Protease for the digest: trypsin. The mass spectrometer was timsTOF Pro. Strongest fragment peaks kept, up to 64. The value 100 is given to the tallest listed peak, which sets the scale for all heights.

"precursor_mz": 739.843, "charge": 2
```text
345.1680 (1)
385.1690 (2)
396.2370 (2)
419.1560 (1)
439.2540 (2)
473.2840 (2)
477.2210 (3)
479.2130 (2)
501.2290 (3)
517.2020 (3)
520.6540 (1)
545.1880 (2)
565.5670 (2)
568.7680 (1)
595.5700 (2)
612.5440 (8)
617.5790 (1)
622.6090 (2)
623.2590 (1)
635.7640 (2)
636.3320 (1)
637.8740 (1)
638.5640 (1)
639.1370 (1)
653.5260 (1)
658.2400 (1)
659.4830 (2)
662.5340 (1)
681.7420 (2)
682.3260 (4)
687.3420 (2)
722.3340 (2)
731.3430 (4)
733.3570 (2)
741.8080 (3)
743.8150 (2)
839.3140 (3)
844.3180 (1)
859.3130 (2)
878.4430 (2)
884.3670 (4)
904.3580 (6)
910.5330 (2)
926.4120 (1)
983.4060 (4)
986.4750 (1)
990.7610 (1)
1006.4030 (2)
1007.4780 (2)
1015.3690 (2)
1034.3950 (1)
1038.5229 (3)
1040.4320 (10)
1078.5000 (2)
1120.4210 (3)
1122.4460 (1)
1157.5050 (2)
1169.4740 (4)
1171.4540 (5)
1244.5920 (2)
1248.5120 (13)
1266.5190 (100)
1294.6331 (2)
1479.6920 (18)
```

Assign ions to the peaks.
345.1680	y3-H2O
385.1690	int. PEGT
439.2540	b4
623.2590	y5
722.3340	y6
731.3430	parent-NH3++
983.4060	y8
1040.4320	y9
1169.4740	y10
1248.5120	y11-H2O
1266.5190	y11

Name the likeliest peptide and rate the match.
LVPEGTC(cam)VEMESK - firm

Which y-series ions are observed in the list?
y5, y6, y8, y9, y10 and y11.